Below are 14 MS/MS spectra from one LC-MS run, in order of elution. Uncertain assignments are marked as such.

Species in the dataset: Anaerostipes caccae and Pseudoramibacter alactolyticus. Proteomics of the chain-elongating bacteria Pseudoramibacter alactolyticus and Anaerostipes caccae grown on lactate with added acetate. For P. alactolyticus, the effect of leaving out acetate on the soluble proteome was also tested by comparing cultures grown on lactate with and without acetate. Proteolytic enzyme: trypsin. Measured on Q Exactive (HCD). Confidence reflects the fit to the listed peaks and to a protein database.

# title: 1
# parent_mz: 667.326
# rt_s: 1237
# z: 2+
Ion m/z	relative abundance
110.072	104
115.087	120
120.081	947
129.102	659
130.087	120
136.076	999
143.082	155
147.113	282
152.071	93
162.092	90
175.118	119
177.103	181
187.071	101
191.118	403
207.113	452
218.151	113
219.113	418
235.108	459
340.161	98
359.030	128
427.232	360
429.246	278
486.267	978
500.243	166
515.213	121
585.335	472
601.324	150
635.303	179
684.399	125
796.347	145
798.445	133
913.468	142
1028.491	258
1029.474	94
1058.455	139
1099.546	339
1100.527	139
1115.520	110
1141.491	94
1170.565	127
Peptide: not identified

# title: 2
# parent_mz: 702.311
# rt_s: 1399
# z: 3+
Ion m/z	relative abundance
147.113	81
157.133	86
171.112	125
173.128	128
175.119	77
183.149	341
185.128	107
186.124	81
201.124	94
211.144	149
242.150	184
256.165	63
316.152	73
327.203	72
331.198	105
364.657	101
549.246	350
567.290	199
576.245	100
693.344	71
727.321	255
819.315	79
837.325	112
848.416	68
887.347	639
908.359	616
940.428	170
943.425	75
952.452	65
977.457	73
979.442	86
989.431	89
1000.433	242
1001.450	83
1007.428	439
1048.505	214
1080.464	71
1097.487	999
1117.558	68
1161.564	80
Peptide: KGTC[+57.0215]EC[+57.0215]TAVPIC[+57.0215]C[+57.0215]GTAYR isolated at M+1 (0.99)
Matched intensity: 69% | Cleavages seen: 10 of 17 | From protein: Elongation factor G (fusA, B0MHE9) | Order taken from the database: K1-G2, T3-E5, C6-T7, G14-Y17
Ion assignments: 171.11 (internal-AV), 175.12 (y1), 183.15 (internal-PI-CO), 186.12 (b2), 211.14 (internal-PI), 549.25 (y9^2), 567.29 (y5), 576.25 (b5), 727.32 (y6), 819.32 (b7-H2O), 837.33 (b7), 887.35 (y7), 908.36 (b8), 1000.43 (y8), 1007.43 (b9), 1080.46 (y9-NH3), 1097.49 (y9)

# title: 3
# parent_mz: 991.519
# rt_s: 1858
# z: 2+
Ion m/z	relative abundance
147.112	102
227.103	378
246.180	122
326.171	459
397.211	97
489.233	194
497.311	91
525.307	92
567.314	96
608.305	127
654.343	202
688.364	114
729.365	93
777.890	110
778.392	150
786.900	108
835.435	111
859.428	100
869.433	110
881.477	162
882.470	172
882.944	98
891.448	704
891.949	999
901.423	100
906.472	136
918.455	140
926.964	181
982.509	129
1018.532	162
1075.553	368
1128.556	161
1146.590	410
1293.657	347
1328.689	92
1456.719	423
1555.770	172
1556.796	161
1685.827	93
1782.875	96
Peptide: KAPEVYFAGHNISGTYVK isolated at M+1 (0.99)
Matched intensity: 82% | Cleavages seen: 14 of 17 | From protein: Glucose-6-phosphate isomerase (pgi, B0MH85) | Order taken from the database: P3-E4, N11-I12, G14-T15
Ion assignments: 147.11 (y1), 227.10 (internal-PE), 246.18 (y2), 326.17 (internal-PEV), 397.21 (internal-APEV), 489.23 (internal-PEVY), 497.31 (a5), 525.31 (b5), 567.31 (y5), 654.34 (y6), 688.36 (b6), 777.89 (b15-H2O^2), 778.39 (y14^2), 786.90 (b15^2), 835.44 (b7), 859.43 (b16-H2O^2), 881.48 (y8), 891.45 (y16^2), 891.95 (y16^2 iso1), 906.47 (b8), 918.46 (y17-NH3^2), 926.96 (y17^2), 982.51 (precursor-NH3^2), 1018.53 (y9), 1075.55 (y10), 1146.59 (y11), 1293.66 (y12), 1456.72 (y13)

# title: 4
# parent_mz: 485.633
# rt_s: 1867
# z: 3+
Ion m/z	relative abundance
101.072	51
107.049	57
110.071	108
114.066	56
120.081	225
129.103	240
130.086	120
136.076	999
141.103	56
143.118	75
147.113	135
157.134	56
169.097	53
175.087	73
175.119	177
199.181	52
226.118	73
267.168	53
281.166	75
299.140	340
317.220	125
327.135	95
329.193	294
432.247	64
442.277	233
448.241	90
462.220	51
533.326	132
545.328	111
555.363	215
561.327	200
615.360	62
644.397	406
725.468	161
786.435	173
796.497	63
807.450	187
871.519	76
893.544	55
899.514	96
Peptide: RPHGIPAGLILPGR isolated at M+1 (0.99)
Matched intensity: 37% | Cleavages seen: 9 of 13 | From protein: Uncharacterized protein (ANACAC_00092, B0M9C9) | Order taken from the database: R1-G4, P12-G13
Ion assignments: 110.07 (imm. H), 175.12 (y1), 226.12 (internal-PAG), 281.17 (b5^2), 329.19 (y3), 442.28 (y4), 448.24 (b4), 533.33 (a5), 555.36 (y5), 561.33 (b5), 725.47 (y7), 786.44 (b8), 796.50 (y8), 871.52 (a9), 893.54 (y9), 899.51 (b9)

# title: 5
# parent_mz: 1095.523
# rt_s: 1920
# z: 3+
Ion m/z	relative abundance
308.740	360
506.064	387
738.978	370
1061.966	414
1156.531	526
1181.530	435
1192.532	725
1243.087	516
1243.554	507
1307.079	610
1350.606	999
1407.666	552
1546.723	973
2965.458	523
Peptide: VGVSQISGASSTSVGGYAEPEKPEDNSAQFER isolated at M+1 (0.60)
Ion assignments: 1061.97 (y19^2), 1192.53 (y10), 1307.08 (y25^2), 1350.61 (y26^2), 1546.72 (y13)

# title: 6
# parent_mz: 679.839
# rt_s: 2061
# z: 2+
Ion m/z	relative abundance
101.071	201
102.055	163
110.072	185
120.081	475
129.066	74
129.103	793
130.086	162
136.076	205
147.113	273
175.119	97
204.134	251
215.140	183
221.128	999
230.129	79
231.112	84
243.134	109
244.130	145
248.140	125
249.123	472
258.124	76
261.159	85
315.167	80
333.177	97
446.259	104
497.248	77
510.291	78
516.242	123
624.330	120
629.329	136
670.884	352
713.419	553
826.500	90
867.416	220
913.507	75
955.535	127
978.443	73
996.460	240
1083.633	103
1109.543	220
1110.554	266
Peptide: TFLENESSFGVK isolated at M+1 (0.90)
Matched intensity: 54% | Cleavages seen: 5 of 11 | From protein: Aldose 1-epimerase (ANACAC_03820, B0MJK8) | Order taken from the database: T1-F2, N5-E6, S7-V11
Ion assignments: 102.06 (imm. E), 120.08 (imm. F), 129.10 (y1-H2O), 130.09 (y1-NH3), 147.11 (y1), 221.13 (a2), 231.11 (b2-H2O), 249.12 (b2), 624.33 (y6), 867.42 (y8), 978.44 (y9-H2O), 996.46 (y9), 1109.54 (y10), 1110.55 (y10 iso1)

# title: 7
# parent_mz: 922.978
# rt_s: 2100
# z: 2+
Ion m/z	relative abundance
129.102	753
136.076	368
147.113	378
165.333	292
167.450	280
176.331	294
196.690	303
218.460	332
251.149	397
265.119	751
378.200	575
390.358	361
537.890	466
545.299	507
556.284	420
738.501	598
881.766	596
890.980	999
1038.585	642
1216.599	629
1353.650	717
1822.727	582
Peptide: TYILHDVM[+15.9949]NPVIGEAR isolated at M+1 (0.85)
Matched intensity: 32% | Cleavages seen: 5 of 15 | From protein: Polyribonucleotide nucleotidyltransferase (pnp, B0M9S4) | Order taken from the database: T1-Y2, D6-V11, I12-R16
Ion assignments: 136.08 (imm. Y), 265.12 (b2), 378.20 (b3), 545.30 (y5), 1216.60 (y11), 1353.65 (y12)

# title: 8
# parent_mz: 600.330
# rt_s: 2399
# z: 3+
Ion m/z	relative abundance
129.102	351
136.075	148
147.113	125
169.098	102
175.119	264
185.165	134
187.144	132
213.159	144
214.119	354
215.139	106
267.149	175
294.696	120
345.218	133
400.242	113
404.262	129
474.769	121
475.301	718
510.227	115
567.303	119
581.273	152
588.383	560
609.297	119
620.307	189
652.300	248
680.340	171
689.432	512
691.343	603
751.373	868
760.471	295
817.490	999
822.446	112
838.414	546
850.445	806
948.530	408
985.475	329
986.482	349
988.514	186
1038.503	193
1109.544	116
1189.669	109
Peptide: VN[+0.9840]GSHLAAVMGATLATKR isolated at M+1 (0.90)
Matched intensity: 62% | Cleavages seen: 11 of 17 | From protein: phosphoenolpyruvate carboxykinase (ATP) (ANACAC_02536, B0MFK0) | Order taken from the database: V1-L6, T16-K17
Ion assignments: 175.12 (y1), 187.14 (internal-TL-CO), 215.14 (internal-TL), 294.70 (y5^2), 345.22 (y6^2), 400.24 (y8-H2O^2), 404.26 (y3), 474.77 (y9^2), 475.30 (y4), 588.38 (y5), 609.30 (b6), 680.34 (b7), 689.43 (y6), 751.37 (b8), 760.47 (y7), 817.49 (y8), 822.45 (a9), 850.45 (b9), 948.53 (y9), 1038.50 (b11), 1109.54 (b12), 1189.67 (y12)

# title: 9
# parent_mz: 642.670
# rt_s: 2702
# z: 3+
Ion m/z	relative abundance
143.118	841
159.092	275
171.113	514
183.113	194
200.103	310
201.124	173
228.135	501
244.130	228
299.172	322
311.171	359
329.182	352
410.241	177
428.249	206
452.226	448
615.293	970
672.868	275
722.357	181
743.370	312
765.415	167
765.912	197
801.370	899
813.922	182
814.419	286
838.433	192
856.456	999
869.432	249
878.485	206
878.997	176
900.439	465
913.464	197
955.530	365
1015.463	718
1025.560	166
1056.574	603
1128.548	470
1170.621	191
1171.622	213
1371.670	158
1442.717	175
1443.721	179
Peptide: VAQALADKLDVWYYNR isolated at M+1 (0.99)
Matched intensity: 59% | Cleavages seen: 11 of 15 | From protein: Cytidylate kinase (ANACAC_00425, B0MA51) | Order taken from the database: A4-L5, D7-K8, Y14-R16
Ion assignments: 143.12 (a2), 159.09 (imm. W), 171.11 (b2), 200.10 (internal-AQ), 244.13 (internal-DK), 299.17 (b3), 428.25 (internal-LADK), 452.23 (y3), 615.29 (y4), 801.37 (y5), 813.92 (y13^2), 814.42 (y13^2 iso1), 869.43 (y14-NH3^2), 900.44 (y6), 913.46 (y15^2), 1015.46 (y7), 1025.56 (b10), 1128.55 (y8), 1371.67 (y10), 1442.72 (y11), 1443.72 (y11 iso1)

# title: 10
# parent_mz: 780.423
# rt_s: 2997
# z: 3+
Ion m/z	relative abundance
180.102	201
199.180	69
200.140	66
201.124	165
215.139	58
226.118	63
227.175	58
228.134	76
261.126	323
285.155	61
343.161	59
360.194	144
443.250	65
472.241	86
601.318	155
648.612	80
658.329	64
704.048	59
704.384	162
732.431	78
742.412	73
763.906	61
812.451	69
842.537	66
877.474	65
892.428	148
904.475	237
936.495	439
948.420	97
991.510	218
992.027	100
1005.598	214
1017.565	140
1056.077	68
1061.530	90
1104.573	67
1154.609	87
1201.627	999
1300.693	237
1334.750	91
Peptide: ELSGRGVLIVSGMARGIDGASHR isolated at M+1 (0.45)
Ion assignments: 215.14 (a2), 763.91 (y15^2), 812.45 (b8)

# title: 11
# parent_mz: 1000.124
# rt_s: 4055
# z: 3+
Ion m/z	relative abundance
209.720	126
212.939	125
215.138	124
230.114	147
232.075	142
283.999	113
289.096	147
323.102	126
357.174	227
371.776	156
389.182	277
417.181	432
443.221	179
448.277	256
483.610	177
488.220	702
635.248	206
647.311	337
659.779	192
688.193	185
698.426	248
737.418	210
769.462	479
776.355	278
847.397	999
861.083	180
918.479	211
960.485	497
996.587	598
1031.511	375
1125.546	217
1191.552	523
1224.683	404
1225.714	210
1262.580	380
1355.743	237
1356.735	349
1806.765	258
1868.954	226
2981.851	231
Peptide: GC[+57.0215]AFEADAHATYIVDLAC[+57.0215]AIAENTQER isolated at M+2 (0.90)
Matched intensity: 31% | Cleavages seen: 8 of 26 | From protein: Maltose-6'-phosphate glucosidase MalH (malH, B0MHY0) | Order taken from the database: G1-A3, F4-L16, N23-R27
Ion assignments: 289.10 (b3), 647.31 (y5), 776.36 (y6), 847.40 (y7), 960.49 (y8), 1031.51 (y9), 1191.55 (y10), 1262.58 (y11)

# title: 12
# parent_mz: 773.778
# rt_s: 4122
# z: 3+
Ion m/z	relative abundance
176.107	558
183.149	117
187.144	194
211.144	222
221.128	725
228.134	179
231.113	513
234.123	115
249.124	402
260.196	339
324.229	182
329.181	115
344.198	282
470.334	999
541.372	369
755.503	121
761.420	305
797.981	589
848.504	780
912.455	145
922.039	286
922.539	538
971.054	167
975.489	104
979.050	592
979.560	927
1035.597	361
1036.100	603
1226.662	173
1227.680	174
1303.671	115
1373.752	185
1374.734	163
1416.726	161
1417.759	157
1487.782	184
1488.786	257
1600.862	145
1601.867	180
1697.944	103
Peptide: FTLNFTGAVIRDDLTIAPLLK isolated at M+1 (0.98)
Matched intensity: 62% | Cleavages seen: 9 of 20 | From protein: DUF1833 domain-containing protein (ANACAC_00610, B0MAN5) | Order taken from the database: F1-T2, L3-N4, G7-L14, T15-I16, L20-K21
Ion assignments: 183.15 (internal-PL-CO), 187.14 (y3^2), 211.14 (internal-PL), 221.13 (a2), 228.13 (internal-LN), 231.11 (b2-H2O), 249.12 (b2), 260.20 (y2), 324.23 (internal-PLL), 329.18 (internal-TLN), 344.20 (b3-H2O), 470.33 (y4), 541.37 (y5), 755.50 (y7), 797.98 (y15^2), 848.50 (y16^2), 922.04 (y17^2), 922.54 (y17^2 iso1), 1035.60 (y19^2), 1036.10 (y19^2 iso1)

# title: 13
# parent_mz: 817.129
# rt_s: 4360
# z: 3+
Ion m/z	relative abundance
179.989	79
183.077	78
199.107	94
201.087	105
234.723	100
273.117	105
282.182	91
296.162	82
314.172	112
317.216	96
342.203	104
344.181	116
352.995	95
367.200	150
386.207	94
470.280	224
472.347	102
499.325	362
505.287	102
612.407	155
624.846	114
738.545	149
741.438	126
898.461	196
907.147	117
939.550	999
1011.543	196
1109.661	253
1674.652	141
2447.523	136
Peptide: EAIAN[+0.9840]GIDLIISGAGLPTELPALAK isolated at M+1 (0.90)
Matched intensity: 68% | Cleavages seen: 8 of 24 | From protein: Probable nitronate monooxygenase (ANACAC_03160, B0MI48) | Order taken from the database: E1-A2, A4-L9, I11-A14, G15-L16, P17-E19, P21-K25
Ion assignments: 183.08 (b2-H2O), 199.11 (internal-PT), 201.09 (b2), 282.18 (internal-LPA), 296.16 (b3-H2O), 314.17 (b3), 342.20 (internal-IDL), 344.18 (internal-TEL), 367.20 (b4-H2O), 470.28 (y9^2), 499.33 (y5), 612.41 (y6), 898.46 (b9), 939.55 (y9), 1011.54 (b10), 1109.66 (y11)

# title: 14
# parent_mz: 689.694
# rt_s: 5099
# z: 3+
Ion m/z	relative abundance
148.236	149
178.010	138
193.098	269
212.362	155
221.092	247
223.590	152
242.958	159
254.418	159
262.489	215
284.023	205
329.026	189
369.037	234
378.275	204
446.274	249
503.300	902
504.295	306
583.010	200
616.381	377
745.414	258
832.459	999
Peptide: GYEETTVLDIISELGGLTR isolated at M+1 (0.90)
Matched intensity: 57% | Cleavages seen: 6 of 18 | From protein: Transcriptional regulator, TetR family (ANACAC_01585, B0MDE2) | Order taken from the database: G1-Y2, E3-I11, G16-R19
Ion assignments: 193.10 (a2), 221.09 (b2), 446.27 (y4), 503.30 (y5), 616.38 (y6), 745.41 (y7), 832.46 (y8)